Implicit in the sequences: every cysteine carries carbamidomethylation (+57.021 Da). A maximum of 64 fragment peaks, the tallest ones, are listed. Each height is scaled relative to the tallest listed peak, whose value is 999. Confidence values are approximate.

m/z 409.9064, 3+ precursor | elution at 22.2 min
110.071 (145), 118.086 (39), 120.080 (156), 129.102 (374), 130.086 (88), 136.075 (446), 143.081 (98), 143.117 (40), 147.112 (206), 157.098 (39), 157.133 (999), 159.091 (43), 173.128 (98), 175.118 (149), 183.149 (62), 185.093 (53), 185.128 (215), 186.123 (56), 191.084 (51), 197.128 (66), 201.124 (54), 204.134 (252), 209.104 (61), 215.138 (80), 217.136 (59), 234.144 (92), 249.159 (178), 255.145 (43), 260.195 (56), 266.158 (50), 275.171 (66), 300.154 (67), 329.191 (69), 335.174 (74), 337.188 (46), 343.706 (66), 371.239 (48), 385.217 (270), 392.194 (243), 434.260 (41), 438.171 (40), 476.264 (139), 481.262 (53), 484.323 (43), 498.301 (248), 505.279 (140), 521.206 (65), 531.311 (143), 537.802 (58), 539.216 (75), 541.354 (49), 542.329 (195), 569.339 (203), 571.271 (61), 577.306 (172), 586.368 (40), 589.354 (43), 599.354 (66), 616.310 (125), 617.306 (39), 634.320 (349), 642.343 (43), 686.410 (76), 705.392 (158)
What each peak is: 147.112 -> y(1) | 234.144 -> y(2) | 434.260 -> y(4) | 531.311 -> y(5) | 266.158 -> y(5)^2 | 385.217 -> b(3) | 498.301 -> b(4) | 569.339 -> b(5) | 129.102 -> y(1)-H2O | 130.086 -> y(1)-NH3 | 642.343 -> y(6)-NH3
Assignment: RIDIAQPSISK (confident, 99%)
Molecular formula: C53H94N16O17 | Theoretical neutral mass: 1226.6983 Da | Precursor error: -0.7 ppm | Share of listed intensity explained: 22% | Bonds covered: 7 of 10 | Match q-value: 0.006 | Precursor neutral mass: 1226.697 Da

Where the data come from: The sample was digested using trypsin. Run on Orbitrap Exploris 480, fragmented with HCD.